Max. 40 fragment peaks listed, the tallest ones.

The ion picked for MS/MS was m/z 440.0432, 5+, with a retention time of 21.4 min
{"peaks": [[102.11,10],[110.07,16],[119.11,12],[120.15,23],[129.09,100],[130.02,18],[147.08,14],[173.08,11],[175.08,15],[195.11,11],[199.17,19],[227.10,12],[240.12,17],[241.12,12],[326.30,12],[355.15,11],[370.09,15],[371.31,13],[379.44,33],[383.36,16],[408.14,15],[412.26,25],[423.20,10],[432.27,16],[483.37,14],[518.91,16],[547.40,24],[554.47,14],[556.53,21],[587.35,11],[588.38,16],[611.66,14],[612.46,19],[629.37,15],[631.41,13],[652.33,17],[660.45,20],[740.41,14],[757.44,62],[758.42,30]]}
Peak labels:
102.11  a1
129.09  y1-H2O
147.08  y1
370.09  b3-NH3
547.40  b9-H2O^2
556.53  b9^2
Candidate: EEQEQKLLLLQEAQVAAQK (0.60); something else (0.40)

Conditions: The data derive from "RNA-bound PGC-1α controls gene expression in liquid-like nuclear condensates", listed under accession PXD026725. This one is from Mus musculus. The proteins had been digested by trypsin. Fragment tolerance: 0.5 m/z.